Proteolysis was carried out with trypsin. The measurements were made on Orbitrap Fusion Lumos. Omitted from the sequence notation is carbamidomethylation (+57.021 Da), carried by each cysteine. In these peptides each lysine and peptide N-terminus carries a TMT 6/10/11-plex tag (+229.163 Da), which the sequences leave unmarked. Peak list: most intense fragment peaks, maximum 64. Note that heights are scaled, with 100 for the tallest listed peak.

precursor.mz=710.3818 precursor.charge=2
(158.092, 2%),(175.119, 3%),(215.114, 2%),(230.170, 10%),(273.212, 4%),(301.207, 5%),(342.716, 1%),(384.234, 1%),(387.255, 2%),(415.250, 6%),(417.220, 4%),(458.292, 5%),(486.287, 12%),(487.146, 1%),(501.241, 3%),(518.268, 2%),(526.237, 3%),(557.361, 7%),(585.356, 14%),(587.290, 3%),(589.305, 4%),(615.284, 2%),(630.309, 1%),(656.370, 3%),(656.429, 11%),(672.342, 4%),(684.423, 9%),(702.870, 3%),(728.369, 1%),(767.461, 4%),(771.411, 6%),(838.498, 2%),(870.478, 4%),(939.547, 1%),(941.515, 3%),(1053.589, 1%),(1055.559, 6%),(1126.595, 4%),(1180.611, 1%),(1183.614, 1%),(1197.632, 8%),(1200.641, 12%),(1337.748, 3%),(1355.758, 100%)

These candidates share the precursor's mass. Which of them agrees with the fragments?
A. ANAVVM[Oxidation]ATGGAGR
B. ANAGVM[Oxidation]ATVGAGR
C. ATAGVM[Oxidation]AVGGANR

Chosen: A (ANAVVM[Oxidation]ATGGAGR). Matched fragment ions of the b and y series: 9 for A, 4 for B and 3 for C.

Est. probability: 99%
Fragment annotation: 175.119 = y1+ | 417.220 = y5+ | 518.268 = y6+ | 589.305 = y7+ | 301.207 = b1+ | 415.250 = b2+ | 486.287 = b3+ | 585.356 = b4+ | 684.423 = b5+ | 158.092 = y1-NH3+ | 215.114 = y2-NH3+ | 501.241 = y6-NH3+ | 672.342 = y8-CH4SO+ | 771.411 = y9-CH4SO+ | 870.478 = y10-CH4SO+ | 941.515 = y11-CH4SO+ | 1055.559 = y12-CH4SO+ | 767.461 = b6-CH4SO+ | 838.498 = b7-CH4SO+ | 939.547 = b8-CH4SO+ | 1053.589 = b10-CH4SO+ | 273.212 = a1+ | 387.255 = a2+ | 458.292 = a3+ | 557.361 = a4+ | 656.429 = a5+ | 230.170 = cleaved tag